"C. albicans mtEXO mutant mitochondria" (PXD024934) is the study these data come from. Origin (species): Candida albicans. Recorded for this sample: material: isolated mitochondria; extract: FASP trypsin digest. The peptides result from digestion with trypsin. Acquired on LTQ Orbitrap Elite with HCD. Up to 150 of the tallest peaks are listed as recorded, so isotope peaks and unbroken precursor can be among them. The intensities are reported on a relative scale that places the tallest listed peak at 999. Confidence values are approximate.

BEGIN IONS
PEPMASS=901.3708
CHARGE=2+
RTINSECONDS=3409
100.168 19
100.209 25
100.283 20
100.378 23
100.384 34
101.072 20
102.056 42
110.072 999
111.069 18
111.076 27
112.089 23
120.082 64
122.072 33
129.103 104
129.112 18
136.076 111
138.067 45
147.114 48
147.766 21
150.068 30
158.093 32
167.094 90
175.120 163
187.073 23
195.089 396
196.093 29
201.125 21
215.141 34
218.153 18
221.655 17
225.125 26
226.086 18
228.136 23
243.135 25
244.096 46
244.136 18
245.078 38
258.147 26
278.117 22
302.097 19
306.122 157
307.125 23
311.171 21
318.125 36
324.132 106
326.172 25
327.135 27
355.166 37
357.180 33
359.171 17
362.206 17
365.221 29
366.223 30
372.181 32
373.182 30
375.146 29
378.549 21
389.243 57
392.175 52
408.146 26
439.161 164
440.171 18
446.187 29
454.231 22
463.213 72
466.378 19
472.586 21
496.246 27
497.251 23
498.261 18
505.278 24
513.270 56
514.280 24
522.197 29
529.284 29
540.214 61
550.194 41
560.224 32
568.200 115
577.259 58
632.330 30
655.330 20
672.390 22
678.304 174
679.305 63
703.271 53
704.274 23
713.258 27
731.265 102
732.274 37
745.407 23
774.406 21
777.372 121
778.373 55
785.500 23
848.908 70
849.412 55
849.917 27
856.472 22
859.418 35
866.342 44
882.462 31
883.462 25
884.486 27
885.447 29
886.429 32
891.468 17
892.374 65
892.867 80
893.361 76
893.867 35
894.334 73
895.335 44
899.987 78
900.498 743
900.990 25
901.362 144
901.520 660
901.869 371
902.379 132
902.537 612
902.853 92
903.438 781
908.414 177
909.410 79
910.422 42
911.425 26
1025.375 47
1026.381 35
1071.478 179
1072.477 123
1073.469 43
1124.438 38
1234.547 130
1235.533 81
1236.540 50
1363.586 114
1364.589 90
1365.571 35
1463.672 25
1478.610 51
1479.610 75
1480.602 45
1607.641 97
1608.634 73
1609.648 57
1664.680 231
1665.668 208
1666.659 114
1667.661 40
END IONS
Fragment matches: 175.12 -> y1, 392.18 -> y3, 463.21 -> y4, 577.26 -> y5, 678.30 -> y6, 777.37 -> y7, 908.41 -> y8, 1071.48 -> y9, 1234.55 -> y10, 1363.59 -> y11, 1478.61 -> y12, 1664.68 -> y14, 195.09 -> b2, 324.13 -> b3, 439.16 -> b4, 568.20 -> b5, 731.27 -> b6, 894.33 -> b7, 1025.38 -> b8, 1124.44 -> b9, 158.09 -> y1-NH3, 318.13 -> y2-NH3, 375.15 -> y3-NH3, 446.19 -> y4-NH3, 560.22 -> y5-NH3, 306.12 -> b3-H2O, 550.19 -> b5-H2O, 713.26 -> b6-H2O, 167.09 -> a2, 703.27 -> a6, 866.34 -> a7, 892.37 -> precursor-H2O++, 892.87 -> precursor-NH3++, 187.07 -> internal GE, 201.13 -> internal VT, 245.08 -> internal ED, 327.14 -> internal YY, 408.15 -> internal DEY, 102.06 -> immonium E, 110.07 -> immonium H, 112.09 -> immonium R-NH3, 136.08 -> immonium Y, 111.08 -> immonium H isotope, 196.09 -> b2 isotope, 307.13 -> b3-H2O isotope, 679.31 -> y6 isotope, 704.27 -> a6 isotope, 732.27 -> b6 isotope, 778.37 -> y7 isotope, 895.34 -> b7 isotope, 909.41 -> y8 isotope, 1026.38 -> b8 isotope, 1072.48 -> y9 isotope, 1364.59 -> y11 isotope, 1479.61 -> y12 isotope, 1480.60 -> y12 2nd isotope
Possible peptides:
  HGEDEYYMVTNAGC[+57.0215]R (prob. 99%)
Modified residues: carbamidomethylation on C14
Matched intensity: 44%
Taxon: Candida albicans
Residues whose order the peaks leave open: G13-C14